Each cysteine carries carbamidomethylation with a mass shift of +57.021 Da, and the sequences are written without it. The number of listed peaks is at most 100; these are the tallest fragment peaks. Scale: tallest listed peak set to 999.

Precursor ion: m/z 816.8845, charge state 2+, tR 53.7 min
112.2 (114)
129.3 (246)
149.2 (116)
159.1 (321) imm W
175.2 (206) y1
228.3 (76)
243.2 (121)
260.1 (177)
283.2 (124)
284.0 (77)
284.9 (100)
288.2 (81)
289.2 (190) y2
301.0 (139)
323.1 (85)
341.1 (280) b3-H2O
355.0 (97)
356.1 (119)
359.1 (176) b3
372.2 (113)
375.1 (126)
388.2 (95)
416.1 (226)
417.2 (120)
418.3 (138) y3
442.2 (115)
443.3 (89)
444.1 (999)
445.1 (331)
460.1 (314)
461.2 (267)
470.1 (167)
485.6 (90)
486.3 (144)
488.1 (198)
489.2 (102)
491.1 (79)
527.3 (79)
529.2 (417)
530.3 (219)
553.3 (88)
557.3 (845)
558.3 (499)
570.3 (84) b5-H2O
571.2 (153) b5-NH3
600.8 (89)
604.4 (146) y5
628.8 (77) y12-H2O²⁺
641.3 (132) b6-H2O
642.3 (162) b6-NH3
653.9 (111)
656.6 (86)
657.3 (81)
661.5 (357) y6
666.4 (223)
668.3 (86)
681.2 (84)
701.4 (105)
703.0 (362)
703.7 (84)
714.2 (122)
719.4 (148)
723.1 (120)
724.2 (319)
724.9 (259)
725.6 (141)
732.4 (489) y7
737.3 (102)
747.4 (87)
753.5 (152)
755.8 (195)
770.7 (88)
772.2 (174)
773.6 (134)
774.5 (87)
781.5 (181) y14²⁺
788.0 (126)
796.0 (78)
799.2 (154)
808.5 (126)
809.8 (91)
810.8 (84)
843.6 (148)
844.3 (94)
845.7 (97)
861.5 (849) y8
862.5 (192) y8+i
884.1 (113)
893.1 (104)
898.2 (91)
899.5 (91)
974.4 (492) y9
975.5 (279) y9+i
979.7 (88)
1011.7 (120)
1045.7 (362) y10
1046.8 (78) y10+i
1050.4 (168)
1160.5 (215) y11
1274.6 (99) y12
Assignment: ATWNDAIEAGSVENR
Chance of being right: 0.99
Mods: none | Elemental formula: C68H105N21O26 | Theoretical neutral mass: 1631.7540 Da | Precursor error: +0.3 ppm | Matched intensity: 31% | Bond coverage: 12 of 14 | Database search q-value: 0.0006 | Observed mass: 1631.754 Da | Residues the ladder does not order: T2-W3, S11-V12

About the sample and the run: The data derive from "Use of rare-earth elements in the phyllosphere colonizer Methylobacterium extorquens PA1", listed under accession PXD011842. In terms of species, the sample is from Methylorubrum extorquens PA1. enzyme=trypsin. How were the spectra acquired? On Orbitrap Fusion, using HCD. Fragment tolerance: 0.5 m/z.